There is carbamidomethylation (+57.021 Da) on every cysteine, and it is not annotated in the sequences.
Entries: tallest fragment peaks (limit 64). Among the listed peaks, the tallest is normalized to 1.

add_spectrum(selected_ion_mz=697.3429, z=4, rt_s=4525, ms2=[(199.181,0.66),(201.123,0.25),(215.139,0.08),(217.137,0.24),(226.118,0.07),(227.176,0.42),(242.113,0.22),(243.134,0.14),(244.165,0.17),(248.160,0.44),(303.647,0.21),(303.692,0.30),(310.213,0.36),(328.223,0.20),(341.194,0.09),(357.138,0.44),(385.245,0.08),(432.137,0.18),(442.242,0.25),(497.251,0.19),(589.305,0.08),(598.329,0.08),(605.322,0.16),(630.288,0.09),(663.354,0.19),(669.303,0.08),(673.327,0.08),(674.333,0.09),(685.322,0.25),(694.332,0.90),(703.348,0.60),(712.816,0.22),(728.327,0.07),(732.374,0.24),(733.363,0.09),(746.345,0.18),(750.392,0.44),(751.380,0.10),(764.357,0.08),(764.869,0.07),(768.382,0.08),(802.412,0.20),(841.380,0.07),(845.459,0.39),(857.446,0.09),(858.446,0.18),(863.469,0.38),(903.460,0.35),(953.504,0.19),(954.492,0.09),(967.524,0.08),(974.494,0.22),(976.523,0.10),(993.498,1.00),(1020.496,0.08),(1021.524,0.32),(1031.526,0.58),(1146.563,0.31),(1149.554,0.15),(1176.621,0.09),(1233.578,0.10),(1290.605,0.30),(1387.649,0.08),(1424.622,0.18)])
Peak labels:
- y2, 248.160
- y5, 605.322
- y6, 768.382
- y8, 993.498
- y8^2, 497.251
- y11^2, 669.303
- y12, 1424.622
- y12^2, 712.816
- y14^2, 841.380
- b6, 663.354
- b7, 750.392
- b8, 863.469
- b11, 1176.621
- b7-H2O, 732.374
- b7-NH3, 733.363
- b8-H2O, 845.459
- internal SDND, 432.137
- internal PQYNKD, 746.345
Top candidate: NAINHLSILEAWSDNDPQYNKDTK
Confidence: probable, 90%
Other candidates: none
Modifications: none; Calculated mass: 2785.3307 Da; Mass error: +4.2 ppm; Share of listed intensity explained: 31%; Cleavages seen: 11 of 23; Source protein: Glucosyltransferase-S (gtfD, P49331); Neutral mass: 2785.342 Da; Order not shown by the fragments: N1-L6, L9-E10, D14-D16, P17-Q18, N20-D22, T23-K24

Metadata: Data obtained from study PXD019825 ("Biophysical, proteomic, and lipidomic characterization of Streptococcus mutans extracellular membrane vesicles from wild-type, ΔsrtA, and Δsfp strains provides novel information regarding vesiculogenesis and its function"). Sample species: Streptococcus mutans serotype C. Conditions of this sample: material: cytoplasmic membrane; medium: Terleckyj defined medium; genotype: wild type. The digestion used trypsin. Mass spectrometer: Q Exactive HF.